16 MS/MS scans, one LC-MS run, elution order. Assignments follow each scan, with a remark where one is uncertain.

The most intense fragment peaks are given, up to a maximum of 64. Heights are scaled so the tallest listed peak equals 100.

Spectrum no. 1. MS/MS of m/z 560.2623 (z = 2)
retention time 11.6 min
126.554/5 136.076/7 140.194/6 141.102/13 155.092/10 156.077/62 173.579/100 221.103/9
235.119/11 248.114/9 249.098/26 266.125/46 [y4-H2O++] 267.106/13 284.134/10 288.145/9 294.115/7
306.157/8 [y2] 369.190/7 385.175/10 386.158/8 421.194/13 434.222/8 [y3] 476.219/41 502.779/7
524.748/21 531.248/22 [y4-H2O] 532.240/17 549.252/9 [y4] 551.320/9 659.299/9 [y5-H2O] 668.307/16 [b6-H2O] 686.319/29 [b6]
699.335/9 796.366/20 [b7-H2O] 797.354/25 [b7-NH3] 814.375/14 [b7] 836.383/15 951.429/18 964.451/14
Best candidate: SVQQQDQMR
Posterior probability: 90%
Modified residues: none
Theoretical neutral mass: 1118.5139 Da
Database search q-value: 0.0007

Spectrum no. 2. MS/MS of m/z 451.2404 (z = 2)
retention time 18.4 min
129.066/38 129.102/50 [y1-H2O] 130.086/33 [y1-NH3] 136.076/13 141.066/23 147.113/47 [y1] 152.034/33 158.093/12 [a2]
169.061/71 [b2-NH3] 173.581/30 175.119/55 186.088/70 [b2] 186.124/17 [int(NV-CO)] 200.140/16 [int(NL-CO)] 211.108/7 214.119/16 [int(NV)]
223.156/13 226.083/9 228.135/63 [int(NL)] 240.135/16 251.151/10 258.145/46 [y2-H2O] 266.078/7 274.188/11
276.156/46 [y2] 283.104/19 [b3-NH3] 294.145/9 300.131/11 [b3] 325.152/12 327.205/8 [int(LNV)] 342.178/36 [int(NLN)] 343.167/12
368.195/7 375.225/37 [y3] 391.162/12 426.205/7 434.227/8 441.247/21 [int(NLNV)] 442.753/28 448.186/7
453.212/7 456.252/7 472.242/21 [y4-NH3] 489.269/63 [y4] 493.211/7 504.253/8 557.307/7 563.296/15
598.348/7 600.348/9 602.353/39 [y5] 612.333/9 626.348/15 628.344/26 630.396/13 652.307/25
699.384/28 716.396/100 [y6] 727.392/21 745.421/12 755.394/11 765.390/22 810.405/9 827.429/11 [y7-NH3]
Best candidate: GQNLNVEK
Posterior probability: 99%
Modified residues: none
Theoretical neutral mass: 900.4665 Da
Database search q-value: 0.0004
Apparently also in the isolation window: RDAITAVR (2+), giving 175.12 -> y1, 274.19 -> y2, 557.31 -> b5, 628.34 -> b6, 630.40 -> y6, 745.42 -> y7

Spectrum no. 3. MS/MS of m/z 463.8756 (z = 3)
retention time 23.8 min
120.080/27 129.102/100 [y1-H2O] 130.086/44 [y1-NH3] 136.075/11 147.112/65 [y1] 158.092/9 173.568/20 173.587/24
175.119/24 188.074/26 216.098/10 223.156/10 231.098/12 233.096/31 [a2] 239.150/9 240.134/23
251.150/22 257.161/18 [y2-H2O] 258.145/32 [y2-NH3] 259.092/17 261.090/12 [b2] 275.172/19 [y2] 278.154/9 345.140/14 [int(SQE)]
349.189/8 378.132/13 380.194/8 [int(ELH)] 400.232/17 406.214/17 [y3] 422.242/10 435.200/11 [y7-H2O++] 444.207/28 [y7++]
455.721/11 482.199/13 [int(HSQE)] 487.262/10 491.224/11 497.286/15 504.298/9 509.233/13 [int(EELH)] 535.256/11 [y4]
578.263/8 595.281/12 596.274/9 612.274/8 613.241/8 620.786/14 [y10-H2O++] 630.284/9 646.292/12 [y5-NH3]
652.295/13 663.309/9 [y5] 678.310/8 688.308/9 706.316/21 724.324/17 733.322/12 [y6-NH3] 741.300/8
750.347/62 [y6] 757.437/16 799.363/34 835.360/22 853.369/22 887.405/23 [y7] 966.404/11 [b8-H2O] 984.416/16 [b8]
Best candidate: MEELHSQEMQK
Posterior probability: 99%
Modified residues: none
Theoretical neutral mass: 1388.6064 Da
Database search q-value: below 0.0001

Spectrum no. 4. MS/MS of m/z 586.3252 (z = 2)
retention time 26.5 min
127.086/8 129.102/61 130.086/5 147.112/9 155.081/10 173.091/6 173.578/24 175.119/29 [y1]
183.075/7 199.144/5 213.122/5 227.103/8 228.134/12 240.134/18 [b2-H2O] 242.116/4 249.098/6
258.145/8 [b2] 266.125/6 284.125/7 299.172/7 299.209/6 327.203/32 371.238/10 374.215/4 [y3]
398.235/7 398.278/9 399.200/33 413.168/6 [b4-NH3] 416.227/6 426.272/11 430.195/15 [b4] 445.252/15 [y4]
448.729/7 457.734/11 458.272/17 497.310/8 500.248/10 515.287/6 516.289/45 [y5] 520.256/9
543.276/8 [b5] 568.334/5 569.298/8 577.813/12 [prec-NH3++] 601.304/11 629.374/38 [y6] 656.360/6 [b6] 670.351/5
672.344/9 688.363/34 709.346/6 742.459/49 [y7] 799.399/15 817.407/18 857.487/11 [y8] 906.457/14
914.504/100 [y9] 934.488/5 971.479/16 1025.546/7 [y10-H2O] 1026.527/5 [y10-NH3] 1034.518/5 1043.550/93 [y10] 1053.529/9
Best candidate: KEGDLLAAQAR
Posterior probability: 99%
Modified residues: none
Theoretical neutral mass: 1170.6357 Da
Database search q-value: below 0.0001

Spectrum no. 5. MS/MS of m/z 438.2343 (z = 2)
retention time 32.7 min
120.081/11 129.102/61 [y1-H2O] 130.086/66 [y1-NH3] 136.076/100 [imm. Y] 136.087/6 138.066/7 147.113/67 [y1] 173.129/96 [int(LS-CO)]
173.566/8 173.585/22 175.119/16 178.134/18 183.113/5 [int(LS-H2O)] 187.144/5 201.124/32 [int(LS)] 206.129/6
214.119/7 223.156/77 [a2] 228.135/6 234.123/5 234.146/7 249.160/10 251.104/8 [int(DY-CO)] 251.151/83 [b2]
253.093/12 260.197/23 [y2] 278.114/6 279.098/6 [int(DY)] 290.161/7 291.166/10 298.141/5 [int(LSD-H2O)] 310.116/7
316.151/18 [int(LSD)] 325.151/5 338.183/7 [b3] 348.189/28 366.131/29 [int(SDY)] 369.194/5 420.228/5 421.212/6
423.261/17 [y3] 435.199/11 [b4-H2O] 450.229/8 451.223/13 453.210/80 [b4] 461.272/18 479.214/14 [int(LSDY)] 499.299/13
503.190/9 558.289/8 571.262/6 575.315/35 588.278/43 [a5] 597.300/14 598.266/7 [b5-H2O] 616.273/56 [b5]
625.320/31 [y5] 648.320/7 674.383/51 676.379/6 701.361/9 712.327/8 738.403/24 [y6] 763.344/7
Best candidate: HLSDYLK
Posterior probability: 99%
Modified residues: none
Theoretical neutral mass: 874.4549 Da
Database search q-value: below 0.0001

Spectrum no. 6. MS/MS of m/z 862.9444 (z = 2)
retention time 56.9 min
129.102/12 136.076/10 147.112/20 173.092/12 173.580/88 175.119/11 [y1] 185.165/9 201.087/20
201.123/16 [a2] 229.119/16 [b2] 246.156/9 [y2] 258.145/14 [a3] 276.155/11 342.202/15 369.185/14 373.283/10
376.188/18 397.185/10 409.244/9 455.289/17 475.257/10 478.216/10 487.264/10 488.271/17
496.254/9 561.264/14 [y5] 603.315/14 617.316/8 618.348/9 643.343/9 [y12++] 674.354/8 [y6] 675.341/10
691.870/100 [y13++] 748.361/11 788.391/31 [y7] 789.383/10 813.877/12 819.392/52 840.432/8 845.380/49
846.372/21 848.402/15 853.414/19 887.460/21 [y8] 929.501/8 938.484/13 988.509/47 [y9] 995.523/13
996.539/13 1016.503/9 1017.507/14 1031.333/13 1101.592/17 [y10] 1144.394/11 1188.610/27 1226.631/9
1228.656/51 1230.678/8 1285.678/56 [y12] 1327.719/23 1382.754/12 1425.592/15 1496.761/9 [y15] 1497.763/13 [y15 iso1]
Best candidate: VEGGPPSLTVNLGEEAR
Posterior probability: 99%
Modified residues: none
Theoretical neutral mass: 1723.8741 Da
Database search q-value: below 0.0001

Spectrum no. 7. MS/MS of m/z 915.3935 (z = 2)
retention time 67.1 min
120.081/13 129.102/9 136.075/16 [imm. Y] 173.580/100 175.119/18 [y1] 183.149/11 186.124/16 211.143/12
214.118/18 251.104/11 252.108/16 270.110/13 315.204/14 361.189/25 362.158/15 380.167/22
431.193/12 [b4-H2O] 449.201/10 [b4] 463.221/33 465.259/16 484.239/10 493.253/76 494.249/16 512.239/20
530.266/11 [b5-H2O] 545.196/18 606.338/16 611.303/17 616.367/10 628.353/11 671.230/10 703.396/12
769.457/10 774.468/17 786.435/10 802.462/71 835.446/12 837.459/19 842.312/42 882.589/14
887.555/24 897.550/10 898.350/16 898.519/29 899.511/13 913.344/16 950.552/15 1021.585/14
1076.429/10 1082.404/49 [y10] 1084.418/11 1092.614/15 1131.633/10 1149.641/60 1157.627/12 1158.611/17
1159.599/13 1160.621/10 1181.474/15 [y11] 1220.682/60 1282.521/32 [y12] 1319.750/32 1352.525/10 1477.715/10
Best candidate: SPYTVTVGQAC[+45.9877]NPAAC[+45.9877]R
Posterior probability: 90%
Modified residues: methylthio (MMTS) blocking on C11 and methylthio (MMTS) blocking on C16
Theoretical neutral mass: 1828.7729 Da
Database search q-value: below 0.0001

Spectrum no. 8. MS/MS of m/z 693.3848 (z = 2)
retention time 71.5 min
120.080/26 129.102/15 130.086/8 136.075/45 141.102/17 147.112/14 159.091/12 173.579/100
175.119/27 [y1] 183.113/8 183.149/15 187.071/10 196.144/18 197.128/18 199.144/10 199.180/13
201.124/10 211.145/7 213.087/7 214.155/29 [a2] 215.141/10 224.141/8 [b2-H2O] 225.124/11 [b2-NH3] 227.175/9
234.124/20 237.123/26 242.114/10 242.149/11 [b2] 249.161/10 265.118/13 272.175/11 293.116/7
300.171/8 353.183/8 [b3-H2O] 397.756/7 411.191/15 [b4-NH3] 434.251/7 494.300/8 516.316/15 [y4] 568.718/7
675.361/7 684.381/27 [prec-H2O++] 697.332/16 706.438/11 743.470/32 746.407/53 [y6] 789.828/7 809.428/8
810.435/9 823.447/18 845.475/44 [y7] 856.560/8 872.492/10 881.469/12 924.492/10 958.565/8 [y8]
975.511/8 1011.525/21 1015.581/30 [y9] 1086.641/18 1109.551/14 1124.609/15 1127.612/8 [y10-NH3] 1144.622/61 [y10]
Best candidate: QIEGLVTEVLER
Posterior probability: 99%
Modified residues: none
Theoretical neutral mass: 1384.7562 Da
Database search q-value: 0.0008
Apparently also in the isolation window: NFLSTPQFLYR (2+), giving 823.45 -> y6, 924.49 -> y7, 1011.53 -> y8, 1124.61 -> y9

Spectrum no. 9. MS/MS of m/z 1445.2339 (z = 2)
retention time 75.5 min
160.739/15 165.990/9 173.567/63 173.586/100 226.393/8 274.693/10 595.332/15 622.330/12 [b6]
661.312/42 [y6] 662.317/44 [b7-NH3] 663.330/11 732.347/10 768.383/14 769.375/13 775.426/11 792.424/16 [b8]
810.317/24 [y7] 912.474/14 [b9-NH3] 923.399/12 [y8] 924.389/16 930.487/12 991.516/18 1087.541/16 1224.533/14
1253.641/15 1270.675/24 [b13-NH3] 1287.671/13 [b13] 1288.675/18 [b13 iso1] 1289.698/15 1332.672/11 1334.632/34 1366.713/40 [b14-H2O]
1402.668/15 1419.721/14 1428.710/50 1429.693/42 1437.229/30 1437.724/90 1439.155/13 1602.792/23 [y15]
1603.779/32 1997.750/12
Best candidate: QVASHVGLHSASIPGILALDLC[+45.9877]PSDTNK
Posterior probability: 60%

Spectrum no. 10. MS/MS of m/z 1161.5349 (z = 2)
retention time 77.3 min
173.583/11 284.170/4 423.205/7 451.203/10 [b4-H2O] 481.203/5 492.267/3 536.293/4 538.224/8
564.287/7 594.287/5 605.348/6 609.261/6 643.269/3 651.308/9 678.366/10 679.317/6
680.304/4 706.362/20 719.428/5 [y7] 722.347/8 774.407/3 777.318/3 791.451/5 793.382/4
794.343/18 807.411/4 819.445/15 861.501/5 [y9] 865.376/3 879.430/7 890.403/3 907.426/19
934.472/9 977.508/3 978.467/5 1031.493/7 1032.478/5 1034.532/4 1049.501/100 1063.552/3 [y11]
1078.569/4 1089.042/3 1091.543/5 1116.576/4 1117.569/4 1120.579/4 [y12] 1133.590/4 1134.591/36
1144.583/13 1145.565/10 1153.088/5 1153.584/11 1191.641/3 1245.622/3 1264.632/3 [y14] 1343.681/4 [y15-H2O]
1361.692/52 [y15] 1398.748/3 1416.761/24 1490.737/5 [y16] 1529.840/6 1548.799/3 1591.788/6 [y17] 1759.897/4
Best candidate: FASYC[+45.9877]LTEPGSGSDAASLLTSAK
Posterior probability: 90%
Modified residues: methylthio (MMTS) blocking on C5
Theoretical neutral mass: 2321.0555 Da
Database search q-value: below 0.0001

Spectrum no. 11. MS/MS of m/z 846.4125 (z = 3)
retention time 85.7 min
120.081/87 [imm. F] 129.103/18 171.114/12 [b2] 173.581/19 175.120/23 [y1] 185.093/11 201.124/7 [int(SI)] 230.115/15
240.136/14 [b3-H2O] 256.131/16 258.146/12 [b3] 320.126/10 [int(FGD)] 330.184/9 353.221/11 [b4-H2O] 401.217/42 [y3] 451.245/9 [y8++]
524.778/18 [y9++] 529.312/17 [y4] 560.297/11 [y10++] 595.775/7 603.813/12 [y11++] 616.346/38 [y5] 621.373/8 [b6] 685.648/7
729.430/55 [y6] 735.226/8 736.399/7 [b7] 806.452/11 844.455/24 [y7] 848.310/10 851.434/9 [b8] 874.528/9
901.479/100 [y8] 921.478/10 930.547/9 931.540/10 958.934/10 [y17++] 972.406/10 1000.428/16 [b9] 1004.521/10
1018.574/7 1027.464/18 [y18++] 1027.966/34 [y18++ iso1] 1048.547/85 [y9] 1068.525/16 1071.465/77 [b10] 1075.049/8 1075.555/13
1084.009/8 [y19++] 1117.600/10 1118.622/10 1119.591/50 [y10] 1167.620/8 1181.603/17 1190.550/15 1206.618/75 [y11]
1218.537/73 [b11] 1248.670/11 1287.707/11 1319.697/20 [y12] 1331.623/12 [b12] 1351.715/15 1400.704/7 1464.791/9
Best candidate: VASILHDDC[+45.9877]AFLSAFGDLSKPER
Posterior probability: 99%
Modified residues: methylthio (MMTS) blocking on C9
Theoretical neutral mass: 2536.2090 Da
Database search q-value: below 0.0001

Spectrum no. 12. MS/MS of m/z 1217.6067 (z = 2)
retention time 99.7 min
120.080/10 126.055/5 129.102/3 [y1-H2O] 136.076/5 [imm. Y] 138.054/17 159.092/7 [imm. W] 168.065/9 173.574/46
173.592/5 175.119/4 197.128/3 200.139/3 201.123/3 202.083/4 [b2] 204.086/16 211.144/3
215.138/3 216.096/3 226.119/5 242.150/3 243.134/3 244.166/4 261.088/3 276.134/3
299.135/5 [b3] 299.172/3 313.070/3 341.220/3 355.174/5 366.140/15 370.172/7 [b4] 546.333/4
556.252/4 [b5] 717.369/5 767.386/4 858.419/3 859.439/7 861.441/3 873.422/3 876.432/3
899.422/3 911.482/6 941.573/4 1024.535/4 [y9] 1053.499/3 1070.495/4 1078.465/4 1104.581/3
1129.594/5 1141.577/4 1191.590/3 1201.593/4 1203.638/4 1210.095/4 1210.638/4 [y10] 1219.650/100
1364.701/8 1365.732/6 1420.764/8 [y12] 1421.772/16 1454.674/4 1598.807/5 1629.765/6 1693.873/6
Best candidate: SNPAWWSGQPIWLTAMYQGLK
Posterior probability: 90%
Modified residues: none
Theoretical neutral mass: 2433.1940 Da
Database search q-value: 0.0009

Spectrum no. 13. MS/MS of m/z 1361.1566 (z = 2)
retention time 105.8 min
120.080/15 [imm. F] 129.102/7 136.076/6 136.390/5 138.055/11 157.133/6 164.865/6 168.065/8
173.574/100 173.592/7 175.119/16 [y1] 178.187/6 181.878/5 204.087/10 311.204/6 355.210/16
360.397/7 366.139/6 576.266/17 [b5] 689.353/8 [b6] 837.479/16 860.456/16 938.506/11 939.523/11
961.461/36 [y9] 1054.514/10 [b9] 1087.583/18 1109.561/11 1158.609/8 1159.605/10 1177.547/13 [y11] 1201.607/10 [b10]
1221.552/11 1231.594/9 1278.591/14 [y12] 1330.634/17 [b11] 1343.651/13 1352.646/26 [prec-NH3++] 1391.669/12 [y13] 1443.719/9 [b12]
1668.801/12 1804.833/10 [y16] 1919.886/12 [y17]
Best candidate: DFLEALLDHFEITSEPETSVTGDR
Posterior probability: 90%
Modified residues: none
Theoretical neutral mass: 2720.2817 Da
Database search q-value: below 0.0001

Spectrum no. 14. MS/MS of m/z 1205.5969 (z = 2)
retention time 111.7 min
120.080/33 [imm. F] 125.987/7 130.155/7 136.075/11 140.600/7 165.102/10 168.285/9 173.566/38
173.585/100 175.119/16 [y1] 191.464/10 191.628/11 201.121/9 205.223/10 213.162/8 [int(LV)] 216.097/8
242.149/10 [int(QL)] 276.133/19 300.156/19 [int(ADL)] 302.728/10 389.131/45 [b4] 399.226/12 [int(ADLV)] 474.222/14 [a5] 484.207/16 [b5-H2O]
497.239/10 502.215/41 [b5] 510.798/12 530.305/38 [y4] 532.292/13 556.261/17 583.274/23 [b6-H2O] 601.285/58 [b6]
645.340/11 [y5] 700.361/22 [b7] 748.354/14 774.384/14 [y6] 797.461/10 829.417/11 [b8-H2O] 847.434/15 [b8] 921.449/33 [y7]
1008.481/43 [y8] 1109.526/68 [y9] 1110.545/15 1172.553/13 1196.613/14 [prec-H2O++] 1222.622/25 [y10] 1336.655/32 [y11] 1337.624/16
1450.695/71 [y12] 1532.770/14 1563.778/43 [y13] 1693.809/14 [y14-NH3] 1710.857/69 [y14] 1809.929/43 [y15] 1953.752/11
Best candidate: SDADLVVFLNNLTSFEDQLNR
Posterior probability: 99%
Modified residues: none
Theoretical neutral mass: 2409.1812 Da
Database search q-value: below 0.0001

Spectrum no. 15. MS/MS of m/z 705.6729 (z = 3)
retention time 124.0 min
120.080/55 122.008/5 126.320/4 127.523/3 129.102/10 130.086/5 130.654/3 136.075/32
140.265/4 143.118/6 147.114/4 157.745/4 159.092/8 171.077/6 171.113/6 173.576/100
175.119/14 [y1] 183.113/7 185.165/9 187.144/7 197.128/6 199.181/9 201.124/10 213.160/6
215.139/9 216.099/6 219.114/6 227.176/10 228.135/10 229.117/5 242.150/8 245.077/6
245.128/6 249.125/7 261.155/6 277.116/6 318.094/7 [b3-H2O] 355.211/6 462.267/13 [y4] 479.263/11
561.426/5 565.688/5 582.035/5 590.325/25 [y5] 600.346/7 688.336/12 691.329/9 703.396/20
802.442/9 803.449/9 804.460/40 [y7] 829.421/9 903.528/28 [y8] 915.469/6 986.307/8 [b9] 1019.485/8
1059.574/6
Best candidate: VSC[+45.9877]LDTC[+45.9877]GDLLVTLQSLSR
Posterior probability: 90%
Modified residues: methylthio (MMTS) blocking on C3 and methylthio (MMTS) blocking on C7
Theoretical neutral mass: 2113.9880 Da
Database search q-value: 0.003

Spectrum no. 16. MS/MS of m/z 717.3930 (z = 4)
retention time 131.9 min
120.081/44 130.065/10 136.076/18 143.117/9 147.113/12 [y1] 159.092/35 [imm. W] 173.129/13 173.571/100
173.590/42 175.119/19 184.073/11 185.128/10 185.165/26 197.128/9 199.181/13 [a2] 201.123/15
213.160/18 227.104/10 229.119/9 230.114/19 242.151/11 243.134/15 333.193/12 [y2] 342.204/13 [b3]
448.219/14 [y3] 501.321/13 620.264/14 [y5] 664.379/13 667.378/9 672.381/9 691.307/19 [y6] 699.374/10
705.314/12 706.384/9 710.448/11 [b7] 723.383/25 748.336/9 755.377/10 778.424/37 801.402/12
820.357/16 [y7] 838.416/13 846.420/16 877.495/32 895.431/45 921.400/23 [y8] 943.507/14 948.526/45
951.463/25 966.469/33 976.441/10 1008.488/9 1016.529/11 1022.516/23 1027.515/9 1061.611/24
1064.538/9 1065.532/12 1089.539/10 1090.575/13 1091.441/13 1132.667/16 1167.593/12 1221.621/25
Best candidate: LLDVVGLPELVIQLATSAITEAGDDWK
Posterior probability: 90%
Modified residues: none
Theoretical neutral mass: 2865.5375 Da
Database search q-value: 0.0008

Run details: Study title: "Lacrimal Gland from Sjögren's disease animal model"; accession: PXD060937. The sample derives from Mus musculus. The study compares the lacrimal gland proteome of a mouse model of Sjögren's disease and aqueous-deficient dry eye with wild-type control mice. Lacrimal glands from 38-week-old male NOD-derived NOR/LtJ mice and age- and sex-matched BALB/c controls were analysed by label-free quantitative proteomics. Conditions of this sample: material: lacrimal gland; strain: NOR/LtJ (NOD-derived); health: Sjögren's disease model (dry eye); time: 38 weeks of age; extract: urea lysate, S-Trap tryptic digest. enzyme=trypsin. Mass spectrometer Orbitrap Fusion ETD, fragmentation HCD.